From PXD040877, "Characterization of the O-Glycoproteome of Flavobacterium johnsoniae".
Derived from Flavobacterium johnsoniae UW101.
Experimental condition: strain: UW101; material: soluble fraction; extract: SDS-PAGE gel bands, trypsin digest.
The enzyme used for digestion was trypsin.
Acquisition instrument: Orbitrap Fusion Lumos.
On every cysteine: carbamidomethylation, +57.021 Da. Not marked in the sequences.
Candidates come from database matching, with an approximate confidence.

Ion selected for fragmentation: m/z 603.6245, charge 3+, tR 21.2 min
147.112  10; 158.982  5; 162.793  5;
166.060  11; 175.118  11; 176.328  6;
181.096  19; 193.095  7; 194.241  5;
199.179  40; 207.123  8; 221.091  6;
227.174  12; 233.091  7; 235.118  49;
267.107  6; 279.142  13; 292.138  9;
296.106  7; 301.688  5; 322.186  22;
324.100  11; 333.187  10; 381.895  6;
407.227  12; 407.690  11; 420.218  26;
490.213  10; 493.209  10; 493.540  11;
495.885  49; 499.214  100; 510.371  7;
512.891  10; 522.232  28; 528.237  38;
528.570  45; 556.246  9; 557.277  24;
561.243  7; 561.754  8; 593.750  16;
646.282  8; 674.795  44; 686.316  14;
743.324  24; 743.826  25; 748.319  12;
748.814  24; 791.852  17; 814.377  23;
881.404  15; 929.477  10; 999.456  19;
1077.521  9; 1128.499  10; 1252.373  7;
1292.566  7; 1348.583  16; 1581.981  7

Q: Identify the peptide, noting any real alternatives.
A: LLPHGYEGQGAEHSSAR
Reliability: 99%

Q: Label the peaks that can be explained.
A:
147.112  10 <n/a>; 158.982  5 <n/a>; 162.793  5 <n/a>;
166.060  11 <n/a>; 175.118  11 <y1>; 176.328  6 <n/a>;
181.096  19 <n/a>; 193.095  7 <n/a>; 194.241  5 <n/a>;
199.179  40 <a2>; 207.123  8 <n/a>; 221.091  6 <n/a>;
227.174  12 <b2>; 233.091  7 <n/a>; 235.118  49 <n/a>;
267.107  6 <n/a>; 279.142  13 <y5²⁺>; 292.138  9 <int(PHG)>;
296.106  7 <n/a>; 301.688  5 <n/a>; 322.186  22 <n/a>;
324.100  11 <n/a>; 333.187  10 <y3>; 381.895  6 <n/a>;
407.227  12 <n/a>; 407.690  11 <y8²⁺>; 420.218  26 <y4>;
490.213  10 <n/a>; 493.209  10 <n/a>; 493.540  11 <n/a>;
495.885  49 <y14³⁺>; 499.214  100 <n/a>; 510.371  7 <n/a>;
512.891  10 <n/a>; 522.232  28 <n/a>; 528.237  38 <y15³⁺>;
528.570  45 <y15³⁺+i>; 556.246  9 <n/a>; 557.277  24 <y5>;
561.243  7 <n/a>; 561.754  8 <n/a>; 593.750  16 <n/a>;
646.282  8 <y12²⁺>; 674.795  44 <y13²⁺>; 686.316  14 <y6>;
743.324  24 <y14²⁺>; 743.826  25 <y14²⁺+i>; 748.319  12 <n/a>;
748.814  24 <n/a>; 791.852  17 <y15²⁺>; 814.377  23 <y8>;
881.404  15 <n/a>; 929.477  10 <n/a>; 999.456  19 <y10>;
1077.521  9 <n/a>; 1128.499  10 <y11>; 1252.373  7 <n/a>;
1292.566  7 <n/a>; 1348.583  16 <y13>; 1581.981  7 <n/a>